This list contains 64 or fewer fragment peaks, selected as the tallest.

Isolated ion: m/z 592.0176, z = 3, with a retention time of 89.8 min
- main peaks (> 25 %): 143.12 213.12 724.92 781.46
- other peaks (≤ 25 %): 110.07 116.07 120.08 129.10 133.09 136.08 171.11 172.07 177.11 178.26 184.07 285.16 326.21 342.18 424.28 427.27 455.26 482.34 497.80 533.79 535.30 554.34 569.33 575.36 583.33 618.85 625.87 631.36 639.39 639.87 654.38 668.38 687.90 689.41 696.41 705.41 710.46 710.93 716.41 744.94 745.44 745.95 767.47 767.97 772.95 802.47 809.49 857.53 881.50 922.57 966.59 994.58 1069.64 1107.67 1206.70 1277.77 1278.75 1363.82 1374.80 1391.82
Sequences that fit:
1) AVNGILHFIDRVLLPP (99%)
PTMs: none
Theoretical neutral mass: 1773.0301 Da
Error: +0.5 ppm
Backbone bonds with an ion: 13 of 15
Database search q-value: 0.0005
Observed mass: 1773.031 Da
Assignments: Imm-H 110.07 | y1 116.07 | Imm-F 120.08 | a2 143.12 | b2 171.11 | int. NG 172.07 | y2 213.12 | b3 285.16 | y3 326.21 | b4 342.18 | a5 427.27 | b5 455.26 | int. RVLL 482.34 | b11++ 618.85 | b12++ 668.38 | b7 705.41 | b13-NH3++ 716.41 | b13++ 724.92 | b14-NH3++ 772.95 | b14++ 781.46 | y14++ 802.47 | y7 809.49 | y8 922.57 | y9 1069.64 | y10 1206.70

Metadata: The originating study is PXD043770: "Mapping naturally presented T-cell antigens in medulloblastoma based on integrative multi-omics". In terms of species, the sample is from Homo sapiens. Experimental condition: material: brain tumor tissue; clinical group: medulloblastoma; extract: HLA class II immunoprecipitation (Tü39 and L243). The peptides went into the measurement without being digested by a protease. The fragmentation method was HCD, and the measurements were made on Orbitrap Fusion Lumos.